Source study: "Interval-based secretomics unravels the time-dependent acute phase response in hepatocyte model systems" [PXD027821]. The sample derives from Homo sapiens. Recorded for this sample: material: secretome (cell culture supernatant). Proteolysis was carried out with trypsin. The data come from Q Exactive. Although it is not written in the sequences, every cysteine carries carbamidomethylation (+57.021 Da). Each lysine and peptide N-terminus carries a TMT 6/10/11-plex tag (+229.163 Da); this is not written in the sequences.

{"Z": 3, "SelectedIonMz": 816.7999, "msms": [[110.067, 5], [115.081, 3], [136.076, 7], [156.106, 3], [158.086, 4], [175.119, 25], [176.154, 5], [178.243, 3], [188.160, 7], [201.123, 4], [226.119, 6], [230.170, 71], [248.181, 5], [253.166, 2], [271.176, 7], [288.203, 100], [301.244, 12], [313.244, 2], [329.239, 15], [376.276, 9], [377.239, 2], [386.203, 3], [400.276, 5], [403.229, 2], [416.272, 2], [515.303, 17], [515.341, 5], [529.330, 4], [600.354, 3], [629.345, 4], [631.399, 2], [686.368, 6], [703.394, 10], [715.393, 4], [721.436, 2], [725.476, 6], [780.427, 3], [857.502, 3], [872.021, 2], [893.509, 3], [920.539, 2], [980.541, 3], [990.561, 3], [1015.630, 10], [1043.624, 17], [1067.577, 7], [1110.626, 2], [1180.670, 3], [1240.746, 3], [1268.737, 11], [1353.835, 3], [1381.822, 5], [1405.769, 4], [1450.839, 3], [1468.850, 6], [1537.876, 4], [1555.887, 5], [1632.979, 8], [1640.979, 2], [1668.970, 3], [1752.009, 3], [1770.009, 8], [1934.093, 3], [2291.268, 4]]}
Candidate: VADNGKPQLSSLTYIDIR
Est. probability: 0.99
Also possible: n/a
PTMs: only the fixed ones; Molecular formula: C103[13C]8H184N26[15N]2O33; Intensity explained: 80%; Cleavages seen: 15 of 17; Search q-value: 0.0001; Organism: Homo sapiens
Ion assignments:
ion	m/z
y1	175.119
y2	288.203
y3	403.229
y6	780.427
y7	893.509
y8	980.541
y9	1067.577
y12	1405.769
y12 2+	703.394
y15	1934.093
b1	329.239
b2	400.276
b3	515.303
b4	629.345
b5	686.368
b6	1043.624
b8	1268.737
b9	1381.822
b10	1468.850
b11	1555.887
b12	1668.970
b13	1770.009
y2-NH3	271.176
y3-NH3	386.203
b10-H2O	1450.839
b11-H2O	1537.876
b13-H2O	1752.009
a1	301.244
a6	1015.630
a8	1240.746
a9	1353.835
a12	1640.979
LS internal	201.123
PQ internal	226.119
NGK internal	529.330
Imm-Y	136.076
cleaved tag	230.170